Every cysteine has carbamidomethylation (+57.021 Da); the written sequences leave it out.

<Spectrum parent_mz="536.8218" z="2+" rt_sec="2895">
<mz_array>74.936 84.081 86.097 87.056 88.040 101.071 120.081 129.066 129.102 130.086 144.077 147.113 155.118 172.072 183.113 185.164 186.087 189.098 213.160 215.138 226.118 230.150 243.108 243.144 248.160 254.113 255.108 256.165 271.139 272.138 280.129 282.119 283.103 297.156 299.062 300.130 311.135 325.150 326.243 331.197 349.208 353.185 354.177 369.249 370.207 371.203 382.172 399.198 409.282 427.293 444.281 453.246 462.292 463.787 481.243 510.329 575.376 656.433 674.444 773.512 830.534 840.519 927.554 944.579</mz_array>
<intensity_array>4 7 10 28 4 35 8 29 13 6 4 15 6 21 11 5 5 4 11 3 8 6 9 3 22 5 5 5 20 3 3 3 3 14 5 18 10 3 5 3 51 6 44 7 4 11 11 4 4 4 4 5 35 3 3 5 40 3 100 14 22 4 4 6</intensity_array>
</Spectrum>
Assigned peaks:
147.113: y1 +K
248.160: y2 +T
349.208: y3 +T
462.292: y4 +I
575.376: y5 +I
674.444: y6 +V
773.512: y7 +V
830.534: y8 +G
944.579: y9 +N
129.066: b2 +GA
243.108: b3 +N
300.130: b4 +G
399.198: b5 +V
129.102: y1-H2O
130.086: y1-NH3
230.150: y2-H2O
331.197: y3-H2O
444.281: y4-H2O
656.433: y6-H2O
927.554: y9-NH3
463.787: y9-H2O++
282.119: b4-H2O
283.103: b4-NH3
382.172: b5-NH3
481.243: b6-NH3
101.071: a2
371.203: a5
144.077: int NG-CO
172.072: int NG
185.164: int VI-CO
186.087: int AN
213.160: int VI
215.138: int IT
256.165: int GVV
271.139: int NGV
326.243: int VII
369.249: int GVVI
370.207: int NGVV
427.293: int VIIT
84.081: imm K-NH3
86.097: imm L/I
87.056: imm N
Interpretation: GANGVVIITTK
Confidence: 0.50
Runners-up: GANGVVLITTK (0.50)
Precursor neutral mass: 1071.629 Da

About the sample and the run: The sample is from Segatella baroniae B14. Recorded for this sample: strain: B14; material: cells; medium: M2-B. The protease used was trypsin. Precursors were fragmented using HCD; instrument: Q Exactive HF.